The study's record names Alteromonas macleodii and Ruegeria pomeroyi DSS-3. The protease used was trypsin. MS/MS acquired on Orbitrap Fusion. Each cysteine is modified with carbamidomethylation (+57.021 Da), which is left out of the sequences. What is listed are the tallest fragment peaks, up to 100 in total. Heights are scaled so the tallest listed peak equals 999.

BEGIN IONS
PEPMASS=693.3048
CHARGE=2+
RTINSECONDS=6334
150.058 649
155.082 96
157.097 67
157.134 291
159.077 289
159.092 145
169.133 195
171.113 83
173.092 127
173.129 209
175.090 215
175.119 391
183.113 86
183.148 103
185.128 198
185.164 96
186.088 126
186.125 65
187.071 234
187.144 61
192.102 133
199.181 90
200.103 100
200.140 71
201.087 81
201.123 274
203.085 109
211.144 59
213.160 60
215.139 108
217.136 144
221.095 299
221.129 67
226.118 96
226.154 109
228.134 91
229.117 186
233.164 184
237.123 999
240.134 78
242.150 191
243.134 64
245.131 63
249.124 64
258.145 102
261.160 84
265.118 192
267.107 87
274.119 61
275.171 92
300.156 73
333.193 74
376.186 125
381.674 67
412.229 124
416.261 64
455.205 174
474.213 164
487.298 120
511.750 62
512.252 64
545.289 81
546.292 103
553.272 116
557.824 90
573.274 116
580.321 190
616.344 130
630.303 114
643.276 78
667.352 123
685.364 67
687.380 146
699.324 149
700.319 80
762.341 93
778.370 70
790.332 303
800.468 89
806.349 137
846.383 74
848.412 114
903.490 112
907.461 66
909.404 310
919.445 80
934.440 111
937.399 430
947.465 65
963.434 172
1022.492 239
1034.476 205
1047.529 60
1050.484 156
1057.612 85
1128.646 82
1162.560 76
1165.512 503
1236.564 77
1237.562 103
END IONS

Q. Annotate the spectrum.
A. y_1 (150.058) | b_10 (1165.512) | b_8 (937.399) | a_8 (909.404) | b_7 (790.332) | y_2 (221.095) | a_9 (1022.492) | a_2 (175.090) | b_4 (474.213) | b_9 (1050.484) | int. FLD (376.186) | b_6 (630.303) | b_2 (203.085) | a_7 (762.341) | int. LDA (300.156)

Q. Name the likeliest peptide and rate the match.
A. MADRVGCFLDAM 0.99

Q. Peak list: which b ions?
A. b2, b4, b6, b7, b8, b9 and b10.

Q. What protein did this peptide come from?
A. Regulatory protein SenC (senC, Q5LLQ6, Ruegeria pomeroyi), residues 195 to 206.